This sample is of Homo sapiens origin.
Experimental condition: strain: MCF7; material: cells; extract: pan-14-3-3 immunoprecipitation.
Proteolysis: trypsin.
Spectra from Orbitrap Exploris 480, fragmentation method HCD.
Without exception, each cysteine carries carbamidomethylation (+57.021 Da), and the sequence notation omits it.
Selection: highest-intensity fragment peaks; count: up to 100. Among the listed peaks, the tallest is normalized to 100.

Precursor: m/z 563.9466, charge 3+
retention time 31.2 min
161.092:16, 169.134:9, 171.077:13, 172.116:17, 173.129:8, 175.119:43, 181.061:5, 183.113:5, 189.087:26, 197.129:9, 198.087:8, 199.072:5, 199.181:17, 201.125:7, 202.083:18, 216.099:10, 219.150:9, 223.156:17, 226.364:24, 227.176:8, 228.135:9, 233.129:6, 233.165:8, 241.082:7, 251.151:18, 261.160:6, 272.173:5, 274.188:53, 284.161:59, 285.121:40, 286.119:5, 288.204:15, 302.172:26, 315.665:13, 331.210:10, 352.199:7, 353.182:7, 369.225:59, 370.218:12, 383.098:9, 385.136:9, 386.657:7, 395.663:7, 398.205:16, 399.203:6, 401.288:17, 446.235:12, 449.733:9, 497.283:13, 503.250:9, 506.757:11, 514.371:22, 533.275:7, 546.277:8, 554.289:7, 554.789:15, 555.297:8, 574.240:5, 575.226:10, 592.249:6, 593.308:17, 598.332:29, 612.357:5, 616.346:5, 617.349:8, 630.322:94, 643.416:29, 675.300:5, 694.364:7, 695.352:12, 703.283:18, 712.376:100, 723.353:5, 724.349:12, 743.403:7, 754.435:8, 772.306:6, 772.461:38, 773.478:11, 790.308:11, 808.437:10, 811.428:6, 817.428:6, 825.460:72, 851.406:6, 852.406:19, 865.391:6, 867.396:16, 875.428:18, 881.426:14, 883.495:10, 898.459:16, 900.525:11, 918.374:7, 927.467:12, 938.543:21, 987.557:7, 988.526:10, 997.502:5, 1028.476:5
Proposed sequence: ERECQSQEELLLR
How sure: secure, 99%
Elemental formula: C68H116N22O26S | Theoretical neutral mass: 1688.8152 Da | Error: +1.6 ppm | Matched intensity: 17% | Bonds covered: 9 of 12 | Organism: Homo sapiens | Neutral mass: 1688.818 Da | Order not shown by the fragments: E1-C4
Annotated peaks:
mz,ion
175.119,y1
288.204,y2
386.657,b6-H2O 2+
395.663,b6 2+
401.288,y3
514.371,y4
575.226,b4
643.416,y5
703.283,b5
772.306,b6-H2O
772.461,y6
790.308,b6
883.495,y7-NH3
900.525,y7
918.374,b7
987.557,y8
Probable co-eluting peptide: TSLLNTQPPR (2+, m/z 563.82): b2 189.087, y2 272.173, b3 302.172, y3 369.225, y4 497.283, y5 598.332, y6 712.376, y7 825.460, y8 938.543